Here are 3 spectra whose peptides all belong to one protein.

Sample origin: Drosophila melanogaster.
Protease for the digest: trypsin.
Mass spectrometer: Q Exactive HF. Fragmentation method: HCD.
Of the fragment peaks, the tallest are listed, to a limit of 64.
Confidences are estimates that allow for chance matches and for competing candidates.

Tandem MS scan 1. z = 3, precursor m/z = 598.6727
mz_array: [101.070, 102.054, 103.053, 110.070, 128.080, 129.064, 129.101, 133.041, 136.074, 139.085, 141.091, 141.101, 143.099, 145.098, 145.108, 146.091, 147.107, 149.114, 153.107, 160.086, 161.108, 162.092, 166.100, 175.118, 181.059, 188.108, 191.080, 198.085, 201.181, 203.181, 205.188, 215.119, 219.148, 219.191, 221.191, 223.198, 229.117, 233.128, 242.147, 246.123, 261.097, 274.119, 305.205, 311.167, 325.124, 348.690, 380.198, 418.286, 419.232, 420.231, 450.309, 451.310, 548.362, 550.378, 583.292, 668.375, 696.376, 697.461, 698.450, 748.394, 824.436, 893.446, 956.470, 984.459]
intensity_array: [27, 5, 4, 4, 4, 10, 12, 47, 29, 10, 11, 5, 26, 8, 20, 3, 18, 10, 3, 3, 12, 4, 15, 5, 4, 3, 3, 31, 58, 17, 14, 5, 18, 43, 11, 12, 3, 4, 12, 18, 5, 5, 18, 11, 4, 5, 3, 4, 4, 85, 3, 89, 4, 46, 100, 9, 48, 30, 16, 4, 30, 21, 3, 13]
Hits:
- [+304.2054]-N[+0.9840]YIQC[+57.0215]IFVK[+304.2054] | 99%
Peaks accounted for: 101.07 is imm. Q; 133.04 is imm. C(cam); 136.07 is imm. Y; 242.15 is int IQ; 246.12 is int C[+57.0215]I-CO; 274.12 is int C[+57.0215]I; 305.21 is cleaved tag; 420.23 is b1; 451.31 is y1; 550.38 is y2; 583.29 is b2; 668.38 is a3; 696.38 is b3; 824.44 is b4; 956.47 is a5; 984.46 is b5

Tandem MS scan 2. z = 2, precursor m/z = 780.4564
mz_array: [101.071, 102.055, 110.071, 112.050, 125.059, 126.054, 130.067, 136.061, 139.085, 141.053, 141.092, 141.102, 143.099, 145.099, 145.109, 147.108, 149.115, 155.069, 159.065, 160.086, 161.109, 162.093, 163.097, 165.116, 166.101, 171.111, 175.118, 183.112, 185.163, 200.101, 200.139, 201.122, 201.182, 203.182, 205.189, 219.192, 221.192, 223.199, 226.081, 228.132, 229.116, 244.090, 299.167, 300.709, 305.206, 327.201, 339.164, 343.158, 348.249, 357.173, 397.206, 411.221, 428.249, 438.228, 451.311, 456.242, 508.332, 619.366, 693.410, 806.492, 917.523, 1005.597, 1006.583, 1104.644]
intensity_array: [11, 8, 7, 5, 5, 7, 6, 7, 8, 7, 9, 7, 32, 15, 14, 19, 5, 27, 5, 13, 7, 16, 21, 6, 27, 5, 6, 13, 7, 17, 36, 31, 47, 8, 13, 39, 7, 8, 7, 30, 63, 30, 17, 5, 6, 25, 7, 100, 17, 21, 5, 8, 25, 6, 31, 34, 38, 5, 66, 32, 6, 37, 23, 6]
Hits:
- VENLVAQLGQGK[+304.2054] | 99%
Peaks accounted for: 101.07 is imm. Q; 102.06 is imm. E; 201.12 is a2; 229.12 is b2; 299.17 is int VAQ; 327.20 is int NLV; 339.16 is int ENL-H2O; 343.16 is b3; 357.17 is int ENL; 428.25 is a4; 438.23 is b4-H2O; 451.31 is y1; 456.24 is b4; 508.33 is y2; 619.37 is y3-NH3; 693.41 is y4; 806.49 is y5; 917.52 is y6-NH3; 1005.60 is y7; 1104.64 is y8

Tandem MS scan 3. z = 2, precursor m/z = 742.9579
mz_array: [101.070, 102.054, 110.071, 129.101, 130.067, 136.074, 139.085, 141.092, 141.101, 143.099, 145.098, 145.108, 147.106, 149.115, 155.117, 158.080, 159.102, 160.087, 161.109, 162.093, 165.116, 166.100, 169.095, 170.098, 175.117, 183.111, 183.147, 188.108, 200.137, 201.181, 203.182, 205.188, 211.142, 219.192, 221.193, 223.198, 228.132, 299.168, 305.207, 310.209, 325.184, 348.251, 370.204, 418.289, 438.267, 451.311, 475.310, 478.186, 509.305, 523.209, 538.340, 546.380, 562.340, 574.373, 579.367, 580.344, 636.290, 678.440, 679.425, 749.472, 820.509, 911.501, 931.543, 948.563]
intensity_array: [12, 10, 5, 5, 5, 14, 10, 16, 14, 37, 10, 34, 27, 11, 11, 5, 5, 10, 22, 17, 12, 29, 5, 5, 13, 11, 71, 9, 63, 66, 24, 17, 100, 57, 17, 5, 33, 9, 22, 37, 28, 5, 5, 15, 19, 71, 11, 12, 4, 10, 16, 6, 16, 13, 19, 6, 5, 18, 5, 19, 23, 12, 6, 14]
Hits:
- NLPLVQAAVQK[+304.2054] | 99%
Peaks accounted for: 101.07 is imm. Q; 200.14 is a2; 228.13 is b2; 299.17 is int VQA; 305.21 is cleaved tag; 310.21 is int PLV; 325.18 is b3; 370.20 is int VQAA; 438.27 is b4; 451.31 is y1; 509.31 is int PLVQA; 562.34 is y2-NH3; 579.37 is y2; 678.44 is y3; 749.47 is y4; 820.51 is y5; 931.54 is y6-NH3; 948.56 is y6

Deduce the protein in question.
Odorant-binding protein 44a, isoform A (Obp44a, Q7K084).

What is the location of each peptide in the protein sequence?
NYIQCIFVK (63-71), VENLVAQLGQGK (83-94), NLPLVQAAVQK (132-142).

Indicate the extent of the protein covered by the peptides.
Residues covered: 32; residues in the protein: 143; coverage: 22%.